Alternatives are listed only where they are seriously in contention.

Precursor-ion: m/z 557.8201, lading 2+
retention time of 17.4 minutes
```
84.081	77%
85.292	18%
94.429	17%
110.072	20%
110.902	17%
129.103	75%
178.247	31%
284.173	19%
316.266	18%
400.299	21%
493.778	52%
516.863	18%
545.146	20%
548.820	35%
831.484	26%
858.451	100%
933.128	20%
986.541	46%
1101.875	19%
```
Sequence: KKVEQFAHK - probable
Modified residues: none
Formula: C51H83N15O13
Theoretical neutral mass: 1113.6295 Da
Precursor mass error: -3.4 ppm
Explained intensity: 69%
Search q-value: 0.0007
Stretches of unproven order: V3-A7, H8-K9
Matched peaks:
y7: 858.45
imm K-NH3: 84.08
y1-H2O: 129.10
y8^2: 493.78
y8: 986.54
precursor-H2O^2: 548.82
b7: 831.48
imm H: 110.07
y2: 284.17

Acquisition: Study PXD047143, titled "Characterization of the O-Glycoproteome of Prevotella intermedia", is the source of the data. The analysed material came from Prevotella intermedia ATCC 25611 = DSM 20706. Sample details: strain: ATCC 25611. Protease: trypsin. Instrument of acquisition: Orbitrap Fusion Lumos.